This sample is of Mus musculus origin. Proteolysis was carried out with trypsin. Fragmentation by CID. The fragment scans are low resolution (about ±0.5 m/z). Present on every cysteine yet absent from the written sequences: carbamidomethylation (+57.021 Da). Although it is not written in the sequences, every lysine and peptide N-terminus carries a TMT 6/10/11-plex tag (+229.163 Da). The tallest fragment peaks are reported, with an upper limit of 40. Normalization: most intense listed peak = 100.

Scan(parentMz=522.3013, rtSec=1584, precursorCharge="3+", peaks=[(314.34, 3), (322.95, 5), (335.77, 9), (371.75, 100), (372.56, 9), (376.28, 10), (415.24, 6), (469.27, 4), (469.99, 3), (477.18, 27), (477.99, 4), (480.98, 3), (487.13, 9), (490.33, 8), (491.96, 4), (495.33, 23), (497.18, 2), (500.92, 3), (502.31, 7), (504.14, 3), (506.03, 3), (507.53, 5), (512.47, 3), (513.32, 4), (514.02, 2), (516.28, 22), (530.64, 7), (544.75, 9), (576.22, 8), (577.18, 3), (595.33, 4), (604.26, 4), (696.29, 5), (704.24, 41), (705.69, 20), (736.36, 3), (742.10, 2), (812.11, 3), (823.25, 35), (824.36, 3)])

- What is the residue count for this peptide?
  9 residues in total.

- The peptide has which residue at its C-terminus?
  Lysine, written K.

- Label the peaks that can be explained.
  y1 +K = 376.28 | y2 +T = 477.18 | y3 +V = 576.22 | y4 +C = 736.36 | y5 +S = 823.25 | b4 2+ = 371.75 | b5 2+ +S = 415.24 | b6 2+ +C = 495.33 | b7 2+ +V = 544.75 | b8 2+ +T = 595.33 | b2-NH3 = 497.18 | precursor-H2O 3+ = 516.28 | y2 isotope = 477.99 | y3 isotope = 577.18 | y5 isotope = 824.36

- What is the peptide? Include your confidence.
  RQLDSCVTK
Posterior probability: 99%